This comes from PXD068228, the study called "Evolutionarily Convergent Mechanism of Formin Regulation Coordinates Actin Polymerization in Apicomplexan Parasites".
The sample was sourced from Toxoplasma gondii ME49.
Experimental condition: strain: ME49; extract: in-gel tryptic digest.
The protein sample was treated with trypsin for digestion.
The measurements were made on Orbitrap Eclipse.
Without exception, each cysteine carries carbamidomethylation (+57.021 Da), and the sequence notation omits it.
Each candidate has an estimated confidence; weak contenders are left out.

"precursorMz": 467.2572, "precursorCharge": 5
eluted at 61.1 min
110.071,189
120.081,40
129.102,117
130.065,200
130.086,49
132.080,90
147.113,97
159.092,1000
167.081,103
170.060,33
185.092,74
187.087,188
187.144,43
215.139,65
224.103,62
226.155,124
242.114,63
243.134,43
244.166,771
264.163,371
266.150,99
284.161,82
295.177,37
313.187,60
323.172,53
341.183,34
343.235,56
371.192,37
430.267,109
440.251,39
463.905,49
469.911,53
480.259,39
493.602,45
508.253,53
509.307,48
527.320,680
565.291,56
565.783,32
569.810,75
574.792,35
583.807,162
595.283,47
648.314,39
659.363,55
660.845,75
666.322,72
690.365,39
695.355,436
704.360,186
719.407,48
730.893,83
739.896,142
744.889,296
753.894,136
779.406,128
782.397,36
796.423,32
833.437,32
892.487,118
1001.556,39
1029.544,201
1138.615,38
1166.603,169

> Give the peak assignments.
  110.071 H immonium
  129.102 y1-H2O
  130.086 y1-NH3
  147.113 y1
  159.092 W immonium
  167.081 int PS-H2O
  185.092 int PS
  215.139 a2
  224.103 int PGS-H2O
  226.155 y2-H2O
  242.114 int PGS
  243.134 b2
  244.166 y2
  264.163 y5^2
  266.150 int PSV-H2O
  284.161 int PSV
  341.183 int PGSV
  343.235 y3
  371.192 b3
  430.267 y4
  469.911 b13^3
  480.259 a4
  508.253 b4
  509.307 y5-H2O
  527.320 y5
  583.807 b10^2
  595.283 b5
  648.314 b6-H2O
  660.845 b12^2
  666.322 b6
  695.355 b13-H2O^2
  704.360 b13^2
  744.889 b14-H2O^2
  753.894 b14^2
  779.406 b7
  892.487 b8
  1001.556 a9
  1029.544 b9
  1138.615 a10
  1166.603 b10

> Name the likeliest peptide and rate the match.
LEQHSAILHHPGSVWIPSVPK, 99%